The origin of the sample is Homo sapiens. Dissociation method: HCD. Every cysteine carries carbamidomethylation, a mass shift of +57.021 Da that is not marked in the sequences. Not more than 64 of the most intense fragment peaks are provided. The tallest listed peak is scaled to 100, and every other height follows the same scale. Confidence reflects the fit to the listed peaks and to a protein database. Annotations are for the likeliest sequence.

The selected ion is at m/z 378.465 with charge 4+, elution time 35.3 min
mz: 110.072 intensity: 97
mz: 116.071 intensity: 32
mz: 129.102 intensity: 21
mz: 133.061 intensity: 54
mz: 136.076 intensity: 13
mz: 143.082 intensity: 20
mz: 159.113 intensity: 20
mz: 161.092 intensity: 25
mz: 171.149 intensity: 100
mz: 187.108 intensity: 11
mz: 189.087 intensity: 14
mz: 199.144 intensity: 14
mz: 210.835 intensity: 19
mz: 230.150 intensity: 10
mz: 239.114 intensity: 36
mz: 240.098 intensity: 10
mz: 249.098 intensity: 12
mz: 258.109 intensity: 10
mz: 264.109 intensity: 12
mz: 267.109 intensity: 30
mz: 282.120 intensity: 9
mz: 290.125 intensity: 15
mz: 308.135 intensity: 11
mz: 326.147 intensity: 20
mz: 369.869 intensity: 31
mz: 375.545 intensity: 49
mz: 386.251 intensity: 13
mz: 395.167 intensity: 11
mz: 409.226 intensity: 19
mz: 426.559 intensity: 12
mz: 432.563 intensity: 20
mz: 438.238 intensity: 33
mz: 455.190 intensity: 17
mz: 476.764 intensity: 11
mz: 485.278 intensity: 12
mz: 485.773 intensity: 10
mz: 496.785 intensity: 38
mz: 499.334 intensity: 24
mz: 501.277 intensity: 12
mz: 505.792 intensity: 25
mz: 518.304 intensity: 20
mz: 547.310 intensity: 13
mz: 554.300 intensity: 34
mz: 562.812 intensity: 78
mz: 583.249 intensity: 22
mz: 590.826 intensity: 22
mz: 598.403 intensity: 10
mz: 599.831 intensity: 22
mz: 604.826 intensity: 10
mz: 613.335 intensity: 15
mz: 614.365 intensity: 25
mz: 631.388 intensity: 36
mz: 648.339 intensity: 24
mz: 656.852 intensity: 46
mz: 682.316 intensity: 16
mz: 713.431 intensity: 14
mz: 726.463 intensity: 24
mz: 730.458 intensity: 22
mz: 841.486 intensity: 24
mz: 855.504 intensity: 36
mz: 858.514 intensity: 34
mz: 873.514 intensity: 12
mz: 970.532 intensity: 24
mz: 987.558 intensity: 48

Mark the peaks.
mz,ion
133.06,y1
518.30,y4
631.39,y5
730.46,y6
858.51,y7
987.56,y8
562.81,y9^2+
375.55,y9^3+
613.34,y10^2+
409.23,y10^3+
656.85,y11^2+
438.24,y11^3+
199.14,b2
501.28,y4-NH3
614.37,y5-NH3
713.43,y6-NH3
841.49,y7-NH3
970.53,y8-NH3
485.28,y8-H2O^2+
485.77,y8-NH3^2+
554.30,y9-NH3^2+
604.83,y10-NH3^2+
648.34,y11-NH3^2+
171.15,a2
159.11,internal VS-CO
161.09,internal ST-CO
187.11,internal VS
189.09,internal ST
230.15,internal TK
239.11,internal TH
240.10,internal EQ-H2O
249.10,internal HE-H2O
258.11,internal EQ
267.11,internal HE
308.14,internal STH-H2O
326.15,internal STH
386.25,internal RTK
395.17,internal HEQ
455.19,internal STHE
499.33,internal LRTK
110.07,imm(H)

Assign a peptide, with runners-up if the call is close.
VVSTHEQVLRTKN
Match confidence: 0.99
Alternatives: nothing close